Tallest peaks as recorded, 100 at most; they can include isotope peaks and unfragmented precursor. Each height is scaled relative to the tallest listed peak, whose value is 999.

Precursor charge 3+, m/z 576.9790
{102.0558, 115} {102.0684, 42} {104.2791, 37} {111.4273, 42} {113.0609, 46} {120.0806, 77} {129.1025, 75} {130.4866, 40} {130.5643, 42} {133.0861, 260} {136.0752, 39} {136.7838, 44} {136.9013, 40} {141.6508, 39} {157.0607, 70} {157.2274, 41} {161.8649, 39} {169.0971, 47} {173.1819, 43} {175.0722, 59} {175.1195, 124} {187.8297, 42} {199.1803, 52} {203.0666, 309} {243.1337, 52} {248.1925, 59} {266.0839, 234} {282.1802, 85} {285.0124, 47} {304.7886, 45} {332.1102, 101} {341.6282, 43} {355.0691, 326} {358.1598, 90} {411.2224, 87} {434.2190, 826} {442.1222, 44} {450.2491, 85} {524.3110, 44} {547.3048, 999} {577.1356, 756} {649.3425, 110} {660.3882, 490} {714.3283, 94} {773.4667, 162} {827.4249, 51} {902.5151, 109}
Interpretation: SDELTPALELIIGAMR (0.99)
Formula: C75H129N19O25S
Calculated monoisotopic mass: 1727.9128 Da
Precursor mass error: +1.4 ppm
Explained intensity: 57%
Bond coverage: 9 of 15
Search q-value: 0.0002
Source protein: LRRK2 ARM repeat domain-containing protein (Tb06.4M18.580, Q584T5)
Fragment ions:
102.0558: immonium E
169.0971: int. PA
175.0722: a2
175.1195: y1
203.0666: b2
243.1337: int. EL
282.1802: int. PAL
332.1102: b3
358.1598: int. DEL
411.2224: int. PALE
434.2190: y4
524.3110: int. PALEL
547.3048: y5
660.3882: y6
714.3283: b7
773.4667: y7
827.4249: b8
902.5151: y8

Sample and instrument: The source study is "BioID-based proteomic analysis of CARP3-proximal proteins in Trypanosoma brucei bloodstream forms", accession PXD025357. The specimen is from Trypanosoma brucei. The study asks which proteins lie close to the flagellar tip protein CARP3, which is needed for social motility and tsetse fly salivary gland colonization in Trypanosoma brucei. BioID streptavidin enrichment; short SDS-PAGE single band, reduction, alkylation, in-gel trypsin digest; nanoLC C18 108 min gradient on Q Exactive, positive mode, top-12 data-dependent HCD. Experimental condition: material: cells; time: bloodstream form. The proteins were cleaved with trypsin. Spectrometer: Q Exactive. Where isotope peaks gave a fragment's charge, it was converted to its singly charged m/z.